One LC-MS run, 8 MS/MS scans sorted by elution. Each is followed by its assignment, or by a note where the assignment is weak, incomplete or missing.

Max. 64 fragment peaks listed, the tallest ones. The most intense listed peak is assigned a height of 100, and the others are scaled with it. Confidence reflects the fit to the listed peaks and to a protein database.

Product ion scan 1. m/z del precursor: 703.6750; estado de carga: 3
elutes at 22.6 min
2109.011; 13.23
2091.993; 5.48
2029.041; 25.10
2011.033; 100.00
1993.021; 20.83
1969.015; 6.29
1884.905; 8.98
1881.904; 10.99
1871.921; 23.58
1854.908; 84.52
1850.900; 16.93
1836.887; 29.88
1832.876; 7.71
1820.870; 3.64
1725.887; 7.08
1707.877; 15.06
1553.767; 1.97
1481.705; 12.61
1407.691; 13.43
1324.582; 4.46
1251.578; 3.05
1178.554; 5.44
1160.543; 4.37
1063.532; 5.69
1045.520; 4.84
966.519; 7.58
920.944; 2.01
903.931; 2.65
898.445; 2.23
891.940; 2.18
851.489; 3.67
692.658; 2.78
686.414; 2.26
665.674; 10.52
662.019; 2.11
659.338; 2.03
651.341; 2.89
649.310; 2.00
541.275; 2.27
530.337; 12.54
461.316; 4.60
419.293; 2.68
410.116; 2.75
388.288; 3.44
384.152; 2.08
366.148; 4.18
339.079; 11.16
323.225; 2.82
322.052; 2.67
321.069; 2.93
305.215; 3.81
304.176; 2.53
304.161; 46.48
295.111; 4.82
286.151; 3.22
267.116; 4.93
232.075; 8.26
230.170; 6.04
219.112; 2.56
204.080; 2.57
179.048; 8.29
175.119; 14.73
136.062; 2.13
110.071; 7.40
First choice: (tmtpro)-RS(ph)PSSEDDK(tmtpro)DER
Estimated probability: 0.98
Matched intensity: 24%; Cleavages seen: 8 of 11; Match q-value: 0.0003; Order not fixed by the main ion series: P3-S4, S5-E6, K9-D10
Fragment annotation:
2109.011; 13.23 "p"
2091.993; 5.48 "unassigned"
2029.041; 25.10 "unassigned"
2011.033; 100.00 "unassigned"
1993.021; 20.83 "unassigned"
1969.015; 6.29 "unassigned"
1884.905; 8.98 "unassigned"
1881.904; 10.99 "unassigned"
1871.921; 23.58 "unassigned"
1854.908; 84.52 "unassigned"
1850.900; 16.93 "unassigned"
1836.887; 29.88 "unassigned"
1832.876; 7.71 "unassigned"
1820.870; 3.64 "unassigned"
1725.887; 7.08 "unassigned"
1707.877; 15.06 "b10-98"
1553.767; 1.97 "unassigned"
1481.705; 12.61 "y10"
1407.691; 13.43 "unassigned"
1324.582; 4.46 "unassigned"
1251.578; 3.05 "unassigned"
1178.554; 5.44 "unassigned"
1160.543; 4.37 "b8-98"
1063.532; 5.69 "y6-18"
1045.520; 4.84 "b7-98"
966.519; 7.58 "y5"
920.944; 2.01 "unassigned"
903.931; 2.65 "unassigned"
898.445; 2.23 "unassigned"
891.940; 2.18 "unassigned"
851.489; 3.67 "y4"
692.658; 2.78 "unassigned"
686.414; 2.26 "unassigned"
665.674; 10.52 "unassigned"
662.019; 2.11 "unassigned"
659.338; 2.03 "unassigned"
651.341; 2.89 "unassigned"
649.310; 2.00 "y8^2"
541.275; 2.27 "y6^2"
530.337; 12.54 "b2-98"
461.316; 4.60 "b1"
419.293; 2.68 "unassigned"
410.116; 2.75 "unassigned"
388.288; 3.44 "unassigned"
384.152; 2.08 "unassigned"
366.148; 4.18 "unassigned"
339.079; 11.16 "unassigned"
323.225; 2.82 "unassigned"
322.052; 2.67 "unassigned"
321.069; 2.93 "unassigned"
305.215; 3.81 "whole tag"
304.176; 2.53 "unassigned"
304.161; 46.48 "y2"
295.111; 4.82 "unassigned"
286.151; 3.22 "y2-18"
267.116; 4.93 "unassigned"
232.075; 8.26 "unassigned"
230.170; 6.04 "unassigned"
219.112; 2.56 "unassigned"
204.080; 2.57 "unassigned"
179.048; 8.29 "unassigned"
175.119; 14.73 "y1"
136.062; 2.13 "unassigned"
110.071; 7.40 "unassigned"

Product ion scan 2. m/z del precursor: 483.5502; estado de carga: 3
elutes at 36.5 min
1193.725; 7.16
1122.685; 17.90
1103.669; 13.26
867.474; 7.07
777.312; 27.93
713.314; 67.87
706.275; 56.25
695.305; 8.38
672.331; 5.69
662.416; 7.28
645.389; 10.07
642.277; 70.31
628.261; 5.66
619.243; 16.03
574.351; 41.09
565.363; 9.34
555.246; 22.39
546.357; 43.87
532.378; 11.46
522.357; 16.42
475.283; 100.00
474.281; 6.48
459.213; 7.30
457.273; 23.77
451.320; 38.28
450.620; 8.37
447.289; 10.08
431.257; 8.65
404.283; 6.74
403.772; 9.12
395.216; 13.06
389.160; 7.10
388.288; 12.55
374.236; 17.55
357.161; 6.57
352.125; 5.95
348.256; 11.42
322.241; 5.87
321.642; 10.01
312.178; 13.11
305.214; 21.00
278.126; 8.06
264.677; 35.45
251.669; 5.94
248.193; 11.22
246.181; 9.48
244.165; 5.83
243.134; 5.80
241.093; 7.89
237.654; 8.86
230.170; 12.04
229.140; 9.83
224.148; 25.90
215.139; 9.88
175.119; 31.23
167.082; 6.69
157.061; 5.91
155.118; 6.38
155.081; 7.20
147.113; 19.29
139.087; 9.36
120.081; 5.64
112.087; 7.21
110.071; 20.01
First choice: (tmtpro)-S(ph)TVASC(cam)M(ox)HR
Estimated probability: 0.90
Other contenders: (tmtpro)-ST(ph)VASC(cam)M(ox)HR, 0.10
The doubt is over which residue is modified.
Matched intensity: 50%; Cleavages seen: 6 of 8; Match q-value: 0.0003; Order not fixed by the main ion series: S1-V3
Fragment annotation (best match):
1193.725; 7.16 "unassigned"
1122.685; 17.90 "unassigned"
1103.669; 13.26 "unassigned"
867.474; 7.07 "unassigned"
777.312; 27.93 "y6"
713.314; 67.87 "y6-64"
706.275; 56.25 "y5"
695.305; 8.38 "unassigned"
672.331; 5.69 "b3"
662.416; 7.28 "unassigned"
645.389; 10.07 "b4-98"
642.277; 70.31 "y5-64"
628.261; 5.66 "unassigned"
619.243; 16.03 "y4"
574.351; 41.09 "b3-98"
565.363; 9.34 "unassigned"
555.246; 22.39 "b2-18"
546.357; 43.87 "unassigned"
532.378; 11.46 "unassigned"
522.357; 16.42 "unassigned"
475.283; 100.00 "b2-98"
474.281; 6.48 "unassigned"
459.213; 7.30 "y3"
457.273; 23.77 "unassigned"
451.320; 38.28 "unassigned"
450.620; 8.37 "unassigned"
447.289; 10.08 "unassigned"
431.257; 8.65 "unassigned"
404.283; 6.74 "unassigned"
403.772; 9.12 "unassigned"
395.216; 13.06 "y3-64"
389.160; 7.10 "y6^2"
388.288; 12.55 "unassigned"
374.236; 17.55 "unassigned"
357.161; 6.57 "y6-64^2"
352.125; 5.95 "unassigned"
348.256; 11.42 "unassigned"
322.241; 5.87 "unassigned"
321.642; 10.01 "unassigned"
312.178; 13.11 "y2"
305.214; 21.00 "whole tag"
278.126; 8.06 "unassigned"
264.677; 35.45 "unassigned"
251.669; 5.94 "unassigned"
248.193; 11.22 "unassigned"
246.181; 9.48 "unassigned"
244.165; 5.83 "unassigned"
243.134; 5.80 "unassigned"
241.093; 7.89 "unassigned"
237.654; 8.86 "unassigned"
230.170; 12.04 "unassigned"
229.140; 9.83 "unassigned"
224.148; 25.90 "unassigned"
215.139; 9.88 "unassigned"
175.119; 31.23 "y1"
167.082; 6.69 "unassigned"
157.061; 5.91 "unassigned"
155.118; 6.38 "unassigned"
155.081; 7.20 "unassigned"
147.113; 19.29 "unassigned"
139.087; 9.36 "unassigned"
120.081; 5.64 "unassigned"
112.087; 7.21 "Imm-R-17"
110.071; 20.01 "Imm-H"

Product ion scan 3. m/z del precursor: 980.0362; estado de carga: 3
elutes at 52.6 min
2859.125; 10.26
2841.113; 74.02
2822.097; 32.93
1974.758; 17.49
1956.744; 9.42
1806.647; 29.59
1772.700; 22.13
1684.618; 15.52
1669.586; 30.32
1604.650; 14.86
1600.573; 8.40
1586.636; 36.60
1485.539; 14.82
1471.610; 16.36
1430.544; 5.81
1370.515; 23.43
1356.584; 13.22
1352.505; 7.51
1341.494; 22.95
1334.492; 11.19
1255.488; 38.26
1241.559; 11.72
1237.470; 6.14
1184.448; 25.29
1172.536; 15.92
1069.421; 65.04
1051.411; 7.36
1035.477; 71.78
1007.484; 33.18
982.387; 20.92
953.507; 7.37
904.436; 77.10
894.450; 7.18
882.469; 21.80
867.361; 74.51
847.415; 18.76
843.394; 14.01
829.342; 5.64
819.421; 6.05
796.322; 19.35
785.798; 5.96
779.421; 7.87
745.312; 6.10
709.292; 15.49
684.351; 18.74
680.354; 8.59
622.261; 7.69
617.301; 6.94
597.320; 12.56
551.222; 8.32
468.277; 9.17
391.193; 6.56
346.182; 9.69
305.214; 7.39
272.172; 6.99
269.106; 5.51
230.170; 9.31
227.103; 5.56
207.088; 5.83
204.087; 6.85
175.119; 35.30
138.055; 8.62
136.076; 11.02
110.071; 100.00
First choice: (tmtpro)-YESYGMHS(ph)DDDANSDASSAC(cam)SER
Estimated probability: 0.90
Matched intensity: 59%; Cleavages seen: 17 of 22; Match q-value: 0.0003; Order not fixed by the main ion series: S8-D11, A12-N13, S21-E22
Fragment annotation:
2859.125; 10.26 "unassigned"
2841.113; 74.02 "unassigned"
2822.097; 32.93 "unassigned"
1974.758; 17.49 "unassigned"
1956.744; 9.42 "unassigned"
1806.647; 29.59 "unassigned"
1772.700; 22.13 "unassigned"
1684.618; 15.52 "b11"
1669.586; 30.32 "unassigned"
1604.650; 14.86 "unassigned"
1600.573; 8.40 "unassigned"
1586.636; 36.60 "b11-98"
1485.539; 14.82 "unassigned"
1471.610; 16.36 "b10-98"
1430.544; 5.81 "unassigned"
1370.515; 23.43 "unassigned"
1356.584; 13.22 "b9-98"
1352.505; 7.51 "y13-17"
1341.494; 22.95 "unassigned"
1334.492; 11.19 "unassigned"
1255.488; 38.26 "unassigned"
1241.559; 11.72 "b8-98"
1237.470; 6.14 "y12-17"
1184.448; 25.29 "unassigned"
1172.536; 15.92 "b7"
1069.421; 65.04 "y10"
1051.411; 7.36 "y10-18"
1035.477; 71.78 "b6"
1007.484; 33.18 "a6"
982.387; 20.92 "y9"
953.507; 7.37 "unassigned"
904.436; 77.10 "b5"
894.450; 7.18 "unassigned"
882.469; 21.80 "unassigned"
867.361; 74.51 "y8"
847.415; 18.76 "b4"
843.394; 14.01 "unassigned"
829.342; 5.64 "b12-98^2"
819.421; 6.05 "a4"
796.322; 19.35 "y7"
785.798; 5.96 "unassigned"
779.421; 7.87 "unassigned"
745.312; 6.10 "unassigned"
709.292; 15.49 "y6"
684.351; 18.74 "b3"
680.354; 8.59 "unassigned"
622.261; 7.69 "y5"
617.301; 6.94 "unassigned"
597.320; 12.56 "b2"
551.222; 8.32 "y4"
468.277; 9.17 "b1"
391.193; 6.56 "y3"
346.182; 9.69 "unassigned"
305.214; 7.39 "whole tag"
272.172; 6.99 "unassigned"
269.106; 5.51 "internal-MH"
230.170; 9.31 "unassigned"
227.103; 5.56 "unassigned"
207.088; 5.83 "unassigned"
204.087; 6.85 "unassigned"
175.119; 35.30 "y1"
138.055; 8.62 "unassigned"
136.076; 11.02 "Imm-Y"
110.071; 100.00 "Imm-H"

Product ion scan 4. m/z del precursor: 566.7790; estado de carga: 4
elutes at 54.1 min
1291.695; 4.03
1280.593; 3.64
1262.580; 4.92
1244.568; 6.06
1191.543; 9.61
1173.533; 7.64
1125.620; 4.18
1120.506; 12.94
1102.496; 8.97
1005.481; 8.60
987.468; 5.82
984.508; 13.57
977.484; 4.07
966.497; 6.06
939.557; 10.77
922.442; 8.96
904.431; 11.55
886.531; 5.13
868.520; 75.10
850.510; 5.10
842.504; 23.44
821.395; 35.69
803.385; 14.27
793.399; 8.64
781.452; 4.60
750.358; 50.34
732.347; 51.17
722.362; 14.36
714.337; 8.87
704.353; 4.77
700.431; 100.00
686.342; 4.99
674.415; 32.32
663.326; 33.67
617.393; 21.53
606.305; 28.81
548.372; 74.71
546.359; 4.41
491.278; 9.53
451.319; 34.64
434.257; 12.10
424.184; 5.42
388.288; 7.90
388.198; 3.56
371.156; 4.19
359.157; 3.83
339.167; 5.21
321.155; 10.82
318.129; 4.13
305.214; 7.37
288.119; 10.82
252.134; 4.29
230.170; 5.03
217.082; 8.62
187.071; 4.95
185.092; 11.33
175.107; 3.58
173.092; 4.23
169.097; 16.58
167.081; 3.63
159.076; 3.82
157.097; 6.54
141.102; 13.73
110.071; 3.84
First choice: (tmtpro)-EGDGSATTDAAPATS(ph)PK(tmtpro)
Estimated probability: 0.95
Matched intensity: 59%; Cleavages seen: 10 of 16; Order not fixed by the main ion series: T8-A11, P12-S15
Fragment annotation:
1291.695; 4.03 "unassigned"
1280.593; 3.64 "b11"
1262.580; 4.92 "b11-18"
1244.568; 6.06 "unassigned"
1191.543; 9.61 "b10-18"
1173.533; 7.64 "unassigned"
1125.620; 4.18 "unassigned"
1120.506; 12.94 "b9-18"
1102.496; 8.97 "unassigned"
1005.481; 8.60 "b8-18"
987.468; 5.82 "unassigned"
984.508; 13.57 "y6"
977.484; 4.07 "unassigned"
966.497; 6.06 "y6-18"
939.557; 10.77 "unassigned"
922.442; 8.96 "b7"
904.431; 11.55 "b7-18"
886.531; 5.13 "y6-98"
868.520; 75.10 "unassigned"
850.510; 5.10 "unassigned"
842.504; 23.44 "unassigned"
821.395; 35.69 "b6"
803.385; 14.27 "b6-18"
793.399; 8.64 "a6"
781.452; 4.60 "unassigned"
750.358; 50.34 "b5"
732.347; 51.17 "b5-18"
722.362; 14.36 "y11^2"
714.337; 8.87 "unassigned"
704.353; 4.77 "unassigned"
700.431; 100.00 "unassigned"
686.342; 4.99 "unassigned"
674.415; 32.32 "unassigned"
663.326; 33.67 "b4"
617.393; 21.53 "y3-98"
606.305; 28.81 "b3"
548.372; 74.71 "y2"
546.359; 4.41 "unassigned"
491.278; 9.53 "b2"
451.319; 34.64 "y1"
434.257; 12.10 "b1"
424.184; 5.42 "unassigned"
388.288; 7.90 "unassigned"
388.198; 3.56 "unassigned"
371.156; 4.19 "unassigned"
359.157; 3.83 "internal-TDAA"
339.167; 5.21 "unassigned"
321.155; 10.82 "unassigned"
318.129; 4.13 "internal-TTD"
305.214; 7.37 "whole tag"
288.119; 10.82 "internal-TDA"
252.134; 4.29 "unassigned"
230.170; 5.03 "unassigned"
217.082; 8.62 "internal-TD"
187.071; 4.95 "internal-DA"
185.092; 11.33 "unassigned"
175.107; 3.58 "unassigned"
173.092; 4.23 "internal-AT"
169.097; 16.58 "internal-AP"
167.081; 3.63 "unassigned"
159.076; 3.82 "internal-SA"
157.097; 6.54 "unassigned"
141.102; 13.73 "internal-AP-28"
110.071; 3.84 "unassigned"

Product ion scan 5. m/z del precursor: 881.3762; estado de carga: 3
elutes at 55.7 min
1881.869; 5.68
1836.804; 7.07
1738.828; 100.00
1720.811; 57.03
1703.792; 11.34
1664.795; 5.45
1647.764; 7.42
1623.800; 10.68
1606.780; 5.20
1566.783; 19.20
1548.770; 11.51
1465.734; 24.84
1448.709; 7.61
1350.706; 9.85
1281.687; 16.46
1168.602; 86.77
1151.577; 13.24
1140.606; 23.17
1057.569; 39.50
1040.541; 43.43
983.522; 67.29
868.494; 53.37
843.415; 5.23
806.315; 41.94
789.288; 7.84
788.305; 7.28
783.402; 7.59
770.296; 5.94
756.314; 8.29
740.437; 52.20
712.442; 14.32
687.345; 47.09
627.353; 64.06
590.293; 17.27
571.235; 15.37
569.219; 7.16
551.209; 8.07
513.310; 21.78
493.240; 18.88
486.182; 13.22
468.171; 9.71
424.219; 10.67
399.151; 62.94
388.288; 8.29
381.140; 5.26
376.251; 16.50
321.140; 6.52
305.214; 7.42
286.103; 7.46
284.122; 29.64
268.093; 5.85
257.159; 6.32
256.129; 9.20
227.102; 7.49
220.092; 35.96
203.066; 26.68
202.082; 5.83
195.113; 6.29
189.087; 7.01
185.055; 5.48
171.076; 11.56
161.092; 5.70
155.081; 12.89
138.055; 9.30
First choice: (tmtpro)-AHNLQDGQIS(ph)DTGDPGEDSTSN
Estimated probability: 0.70
Other contenders: (tmtpro)-AHNLQDGQISDT(ph)GDPGEDSTSN, 0.25
The doubt is over which residue is modified.
Fragment annotation (best match):
1881.869; 5.68 "unassigned"
1836.804; 7.07 "b14"
1738.828; 100.00 "b14-98"
1720.811; 57.03 "unassigned"
1703.792; 11.34 "unassigned"
1664.795; 5.45 "unassigned"
1647.764; 7.42 "unassigned"
1623.800; 10.68 "b13-98"
1606.780; 5.20 "unassigned"
1566.783; 19.20 "b12-98"
1548.770; 11.51 "unassigned"
1465.734; 24.84 "b11-98"
1448.709; 7.61 "unassigned"
1350.706; 9.85 "b10-98"
1281.687; 16.46 "b9"
1168.602; 86.77 "b8"
1151.577; 13.24 "b8-17"
1140.606; 23.17 "a8"
1057.569; 39.50 "unassigned"
1040.541; 43.43 "b7"
983.522; 67.29 "b6"
868.494; 53.37 "b5"
843.415; 5.23 "unassigned"
806.315; 41.94 "y8"
789.288; 7.84 "y8-17"
788.305; 7.28 "y8-18"
783.402; 7.59 "unassigned"
770.296; 5.94 "unassigned"
756.314; 8.29 "unassigned"
740.437; 52.20 "b4"
712.442; 14.32 "a4"
687.345; 47.09 "unassigned"
627.353; 64.06 "b3"
590.293; 17.27 "unassigned"
571.235; 15.37 "unassigned"
569.219; 7.16 "unassigned"
551.209; 8.07 "unassigned"
513.310; 21.78 "b2"
493.240; 18.88 "unassigned"
486.182; 13.22 "internal-PGEDS"
468.171; 9.71 "unassigned"
424.219; 10.67 "unassigned"
399.151; 62.94 "internal-DPGE"
388.288; 8.29 "unassigned"
381.140; 5.26 "unassigned"
376.251; 16.50 "b1"
321.140; 6.52 "y3"
305.214; 7.42 "whole tag"
286.103; 7.46 "unassigned"
284.122; 29.64 "internal-PGE"
268.093; 5.85 "unassigned"
257.159; 6.32 "b2^2"
256.129; 9.20 "unassigned"
227.102; 7.49 "unassigned"
220.092; 35.96 "y2"
203.066; 26.68 "y2-17"
202.082; 5.83 "y2-18"
195.113; 6.29 "unassigned"
189.087; 7.01 "internal-ST"
185.055; 5.48 "unassigned"
171.076; 11.56 "internal-ST-18"
161.092; 5.70 "internal-ST-28"
155.081; 12.89 "internal-PG"
138.055; 9.30 "unassigned"

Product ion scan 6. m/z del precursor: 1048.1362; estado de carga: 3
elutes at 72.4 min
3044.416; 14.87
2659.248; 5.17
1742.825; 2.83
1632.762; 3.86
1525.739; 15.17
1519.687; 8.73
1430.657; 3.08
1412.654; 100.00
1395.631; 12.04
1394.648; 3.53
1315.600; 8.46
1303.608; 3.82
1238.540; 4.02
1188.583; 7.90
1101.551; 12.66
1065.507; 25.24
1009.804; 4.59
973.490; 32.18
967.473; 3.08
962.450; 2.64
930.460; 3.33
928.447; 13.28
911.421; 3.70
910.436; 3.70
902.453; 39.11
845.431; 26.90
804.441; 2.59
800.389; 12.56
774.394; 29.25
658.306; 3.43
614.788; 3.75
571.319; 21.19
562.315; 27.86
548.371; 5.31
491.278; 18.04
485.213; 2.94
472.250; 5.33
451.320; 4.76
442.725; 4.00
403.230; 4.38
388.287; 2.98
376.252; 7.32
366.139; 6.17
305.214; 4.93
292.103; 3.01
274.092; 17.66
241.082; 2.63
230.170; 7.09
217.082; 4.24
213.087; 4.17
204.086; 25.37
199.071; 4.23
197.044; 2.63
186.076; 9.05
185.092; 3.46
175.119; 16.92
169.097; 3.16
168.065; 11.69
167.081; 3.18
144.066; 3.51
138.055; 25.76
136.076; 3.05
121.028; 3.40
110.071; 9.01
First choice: (tmtpro)-ADAPDAGAQSDSELPSYHQNDVS(ph)LDR
Estimated probability: 0.99
Matched intensity: 71%; Cleavages seen: 14 of 25; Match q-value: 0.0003; Order not fixed by the main ion series: P4-D5, S12-E13, P15-S23, L24-D25
Fragment annotation:
3044.416; 14.87 "unassigned"
2659.248; 5.17 "unassigned"
1742.825; 2.83 "unassigned"
1632.762; 3.86 "b14"
1525.739; 15.17 "y13-98"
1519.687; 8.73 "b13"
1430.657; 3.08 "unassigned"
1412.654; 100.00 "y12-98"
1395.631; 12.04 "unassigned"
1394.648; 3.53 "unassigned"
1315.600; 8.46 "y11-98"
1303.608; 3.82 "b11"
1238.540; 4.02 "unassigned"
1188.583; 7.90 "b10"
1101.551; 12.66 "b9"
1065.507; 25.24 "y9-98"
1009.804; 4.59 "unassigned"
973.490; 32.18 "b8"
967.473; 3.08 "unassigned"
962.450; 2.64 "unassigned"
930.460; 3.33 "unassigned"
928.447; 13.28 "y8-98"
911.421; 3.70 "unassigned"
910.436; 3.70 "unassigned"
902.453; 39.11 "b7"
845.431; 26.90 "b6"
804.441; 2.59 "unassigned"
800.389; 12.56 "y7-98"
774.394; 29.25 "b5"
658.306; 3.43 "y11-98^2"
614.788; 3.75 "y10-98^2"
571.319; 21.19 "y5-98"
562.315; 27.86 "b3"
548.371; 5.31 "unassigned"
491.278; 18.04 "b2"
485.213; 2.94 "internal-PSYH"
472.250; 5.33 "y4-98"
451.320; 4.76 "unassigned"
442.725; 4.00 "unassigned"
403.230; 4.38 "y3"
388.287; 2.98 "unassigned"
376.252; 7.32 "b1"
366.139; 6.17 "unassigned"
305.214; 4.93 "whole tag"
292.103; 3.01 "unassigned"
274.092; 17.66 "unassigned"
241.082; 2.63 "unassigned"
230.170; 7.09 "unassigned"
217.082; 4.24 "internal-SE"
213.087; 4.17 "internal-PD"
204.086; 25.37 "unassigned"
199.071; 4.23 "internal-SE-18"
197.044; 2.63 "unassigned"
186.076; 9.05 "unassigned"
185.092; 3.46 "internal-PS"
175.119; 16.92 "y1"
169.097; 3.16 "internal-AP"
168.065; 11.69 "unassigned"
167.081; 3.18 "internal-PS-18"
144.066; 3.51 "unassigned"
138.055; 25.76 "unassigned"
136.076; 3.05 "Imm-Y"
121.028; 3.40 "unassigned"
110.071; 9.01 "Imm-H"

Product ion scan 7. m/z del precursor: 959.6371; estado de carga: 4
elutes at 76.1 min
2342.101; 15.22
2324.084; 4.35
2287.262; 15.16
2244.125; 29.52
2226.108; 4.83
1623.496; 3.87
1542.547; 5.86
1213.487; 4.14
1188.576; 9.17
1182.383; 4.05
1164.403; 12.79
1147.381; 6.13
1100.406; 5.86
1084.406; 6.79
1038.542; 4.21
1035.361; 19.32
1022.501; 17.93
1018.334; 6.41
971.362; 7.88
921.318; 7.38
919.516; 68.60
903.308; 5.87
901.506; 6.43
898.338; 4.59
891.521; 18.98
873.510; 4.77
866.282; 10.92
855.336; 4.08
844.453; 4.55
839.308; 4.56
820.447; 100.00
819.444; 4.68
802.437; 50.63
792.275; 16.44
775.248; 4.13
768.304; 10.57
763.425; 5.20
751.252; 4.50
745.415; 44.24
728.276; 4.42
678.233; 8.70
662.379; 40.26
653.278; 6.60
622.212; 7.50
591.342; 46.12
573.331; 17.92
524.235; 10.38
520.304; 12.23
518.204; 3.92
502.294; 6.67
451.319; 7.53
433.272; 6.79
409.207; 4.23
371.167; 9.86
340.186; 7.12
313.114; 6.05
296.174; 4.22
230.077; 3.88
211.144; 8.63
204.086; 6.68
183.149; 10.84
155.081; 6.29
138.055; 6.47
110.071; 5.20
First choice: (tmtpro)-GASAATGVPLES(ph)DEDSNDNDNDLENENC(cam)M(ox)HTN
Estimated probability: 0.50
Other contenders: (tmtpro)-GASAATGVPLESDEDS(ph)NDNDNDLENENC(cam)M(ox)HTN, 0.35
The doubt is over which residue is modified.
Fragment annotation (best match):
2342.101; 15.22 "unassigned"
2324.084; 4.35 "unassigned"
2287.262; 15.16 "unassigned"
2244.125; 29.52 "unassigned"
2226.108; 4.83 "unassigned"
1623.496; 3.87 "unassigned"
1542.547; 5.86 "unassigned"
1213.487; 4.14 "y10-64"
1188.576; 9.17 "unassigned"
1182.383; 4.05 "unassigned"
1164.403; 12.79 "y9"
1147.381; 6.13 "y9-17"
1100.406; 5.86 "y9-64"
1084.406; 6.79 "unassigned"
1038.542; 4.21 "unassigned"
1035.361; 19.32 "y8"
1022.501; 17.93 "unassigned"
1018.334; 6.41 "y8-17"
971.362; 7.88 "y8-64"
921.318; 7.38 "y7"
919.516; 68.60 "b8"
903.308; 5.87 "y7-18"
901.506; 6.43 "b8-18"
898.338; 4.59 "unassigned"
891.521; 18.98 "a8"
873.510; 4.77 "unassigned"
866.282; 10.92 "unassigned"
855.336; 4.08 "unassigned"
844.453; 4.55 "unassigned"
839.308; 4.56 "unassigned"
820.447; 100.00 "b7"
819.444; 4.68 "unassigned"
802.437; 50.63 "b7-18"
792.275; 16.44 "y6"
775.248; 4.13 "y6-17"
768.304; 10.57 "unassigned"
763.425; 5.20 "b6"
751.252; 4.50 "internal-PLES(ph)DE"
745.415; 44.24 "b6-18"
728.276; 4.42 "y6-64"
678.233; 8.70 "y5"
662.379; 40.26 "b5"
653.278; 6.60 "unassigned"
622.212; 7.50 "internal-PLES(ph)D"
591.342; 46.12 "b4"
573.331; 17.92 "b4-18"
524.235; 10.38 "unassigned"
520.304; 12.23 "b3"
518.204; 3.92 "y4"
502.294; 6.67 "b3-18"
451.319; 7.53 "unassigned"
433.272; 6.79 "b2"
409.207; 4.23 "unassigned"
371.167; 9.86 "y3"
340.186; 7.12 "internal-PLE"
313.114; 6.05 "unassigned"
296.174; 4.22 "unassigned"
230.077; 3.88 "internal-ND"
211.144; 8.63 "internal-PL"
204.086; 6.68 "unassigned"
183.149; 10.84 "internal-PL-28"
155.081; 6.29 "unassigned"
138.055; 6.47 "unassigned"
110.071; 5.20 "Imm-H"

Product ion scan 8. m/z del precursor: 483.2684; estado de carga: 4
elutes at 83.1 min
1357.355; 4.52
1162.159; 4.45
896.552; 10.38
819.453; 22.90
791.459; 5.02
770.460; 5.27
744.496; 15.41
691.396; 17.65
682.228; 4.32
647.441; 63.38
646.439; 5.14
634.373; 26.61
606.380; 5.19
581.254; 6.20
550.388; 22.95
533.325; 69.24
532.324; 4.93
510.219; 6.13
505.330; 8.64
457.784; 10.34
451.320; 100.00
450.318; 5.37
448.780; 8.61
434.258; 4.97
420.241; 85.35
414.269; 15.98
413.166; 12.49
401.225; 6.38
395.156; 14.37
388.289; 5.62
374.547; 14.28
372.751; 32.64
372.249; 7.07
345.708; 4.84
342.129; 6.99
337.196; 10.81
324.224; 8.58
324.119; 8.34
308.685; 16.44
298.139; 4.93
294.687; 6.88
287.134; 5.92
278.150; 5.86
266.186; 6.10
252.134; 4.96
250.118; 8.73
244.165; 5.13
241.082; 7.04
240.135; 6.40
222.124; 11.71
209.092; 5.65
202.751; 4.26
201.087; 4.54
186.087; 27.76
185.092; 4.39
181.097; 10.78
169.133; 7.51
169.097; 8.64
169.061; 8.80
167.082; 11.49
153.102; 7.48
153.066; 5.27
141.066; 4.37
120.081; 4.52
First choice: (tmtpro)-DLTGQVST(ph)PPVK(tmtpro)
Estimated probability: 0.95
Other contenders: (tmtpro)-DLTGQVS(ph)TPPVK(tmtpro), 0.05
The doubt is over which residue is modified.
Matched intensity: 62%; Cleavages seen: 9 of 11; Order not fixed by the main ion series: V6-T8
Fragment annotation (best match):
1357.355; 4.52 "unassigned"
1162.159; 4.45 "unassigned"
896.552; 10.38 "unassigned"
819.453; 22.90 "b5"
791.459; 5.02 "a5"
770.460; 5.27 "unassigned"
744.496; 15.41 "y4"
691.396; 17.65 "b4"
682.228; 4.32 "unassigned"
647.441; 63.38 "y3"
646.439; 5.14 "unassigned"
634.373; 26.61 "b3"
606.380; 5.19 "a3"
581.254; 6.20 "unassigned"
550.388; 22.95 "y2"
533.325; 69.24 "b2"
532.324; 4.93 "unassigned"
510.219; 6.13 "unassigned"
505.330; 8.64 "a2"
457.784; 10.34 "y6-98^2"
451.320; 100.00 "y1"
450.318; 5.37 "unassigned"
448.780; 8.61 "unassigned"
434.258; 4.97 "unassigned"
420.241; 85.35 "b1"
414.269; 15.98 "y5-98^2"
413.166; 12.49 "unassigned"
401.225; 6.38 "unassigned"
395.156; 14.37 "unassigned"
388.289; 5.62 "unassigned"
374.547; 14.28 "unassigned"
372.751; 32.64 "y4^2"
372.249; 7.07 "unassigned"
345.708; 4.84 "unassigned"
342.129; 6.99 "unassigned"
337.196; 10.81 "unassigned"
324.224; 8.58 "y3^2"
324.119; 8.34 "unassigned"
308.685; 16.44 "unassigned"
298.139; 4.93 "unassigned"
294.687; 6.88 "unassigned"
287.134; 5.92 "internal-TGQ"
278.150; 5.86 "unassigned"
266.186; 6.10 "unassigned"
252.134; 4.96 "unassigned"
250.118; 8.73 "unassigned"
244.165; 5.13 "unassigned"
241.082; 7.04 "unassigned"
240.135; 6.40 "unassigned"
222.124; 11.71 "unassigned"
209.092; 5.65 "unassigned"
202.751; 4.26 "unassigned"
201.087; 4.54 "unassigned"
186.087; 27.76 "internal-GQ"
185.092; 4.39 "unassigned"
181.097; 10.78 "unassigned"
169.133; 7.51 "unassigned"
169.097; 8.64 "unassigned"
169.061; 8.80 "unassigned"
167.082; 11.49 "unassigned"
153.102; 7.48 "unassigned"
153.066; 5.27 "unassigned"
141.066; 4.37 "unassigned"
120.081; 4.52 "unassigned"

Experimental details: Source organism: Rattus norvegicus. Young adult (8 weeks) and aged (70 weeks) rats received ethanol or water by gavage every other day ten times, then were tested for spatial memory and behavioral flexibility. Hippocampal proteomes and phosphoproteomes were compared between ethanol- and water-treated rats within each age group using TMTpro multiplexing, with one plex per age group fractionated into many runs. The sample: material: hippocampus; time: young adult (8 weeks old at start); extract: phosphopeptide enrichment; tmt mix: ethanol gavage and water gavage rats; fraction: 3. Enzyme: trypsin. Which instrument? Q Exactive HF.